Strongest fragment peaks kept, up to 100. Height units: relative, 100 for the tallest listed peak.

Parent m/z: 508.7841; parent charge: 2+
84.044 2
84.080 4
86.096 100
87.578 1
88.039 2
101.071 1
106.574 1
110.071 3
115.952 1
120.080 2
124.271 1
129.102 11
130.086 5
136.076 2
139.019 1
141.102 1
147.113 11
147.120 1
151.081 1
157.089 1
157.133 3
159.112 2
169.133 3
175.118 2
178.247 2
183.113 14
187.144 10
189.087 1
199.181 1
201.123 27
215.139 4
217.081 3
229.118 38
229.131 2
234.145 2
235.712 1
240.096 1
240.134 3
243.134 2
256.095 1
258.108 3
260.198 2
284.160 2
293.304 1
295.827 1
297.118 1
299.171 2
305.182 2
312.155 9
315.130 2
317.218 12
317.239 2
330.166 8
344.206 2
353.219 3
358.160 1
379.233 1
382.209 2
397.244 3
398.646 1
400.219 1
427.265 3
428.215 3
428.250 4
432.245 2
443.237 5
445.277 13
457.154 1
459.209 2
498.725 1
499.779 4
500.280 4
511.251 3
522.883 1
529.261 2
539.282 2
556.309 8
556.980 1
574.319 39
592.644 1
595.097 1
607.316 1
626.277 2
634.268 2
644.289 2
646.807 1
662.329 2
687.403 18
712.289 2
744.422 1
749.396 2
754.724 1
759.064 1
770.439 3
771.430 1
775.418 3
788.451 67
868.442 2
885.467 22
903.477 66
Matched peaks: imm. E-H2O (84.044), imm. K-NH3 (84.080), imm. L/I (86.096), imm. D (88.039), imm. Q (101.071), y1-H2O (129.102), y1-NH3 (130.086), y1 (147.113), internal-TI-CO (187.144), internal-DT-CO (189.087), a2 (201.123), internal-TI (215.139), internal-DT (217.081), b2 (229.118), internal-EQ-H2O (240.096), internal-IE (243.134), internal-EQ (258.108), y2 (260.198), internal-EQG-H2O (297.118), internal-QGL (299.171), b3-H2O (312.155), internal-EQG (315.130), y3 (317.218), b3 (330.166), y6++ (344.206), y4-H2O (427.265), internal-IEQG (428.215), y4-NH3 (428.250), y8-H2O++ (443.237), y4 (445.277), internal-DTIE (459.209), p-H2O++ (499.779), p-H2O++ isotope (500.280), y5-H2O (556.309), y5 (574.319), y6 (687.403), y7-H2O (770.439), y7-NH3 (771.430), y7 (788.451), y8-H2O (885.467), y8 (903.477)
Peptide call: IDTIEQGLK, probability 99%
PTMs: none
Chemical formula: C44H77N11O16
Cleavages seen: 8 of 8
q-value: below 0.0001
Measured neutral mass: 1015.554 Da
Order not fixed by the main ion series: none

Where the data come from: This one is from Prevotella intermedia ATCC 25611 = DSM 20706. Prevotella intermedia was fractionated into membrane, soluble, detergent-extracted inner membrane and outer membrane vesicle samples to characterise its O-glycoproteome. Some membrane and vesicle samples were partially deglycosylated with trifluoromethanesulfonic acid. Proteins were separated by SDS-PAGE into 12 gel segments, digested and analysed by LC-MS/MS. Experimental condition: strain: ATCC 25611. The enzyme used for digestion was trypsin. Instrument used: Orbitrap Fusion Lumos.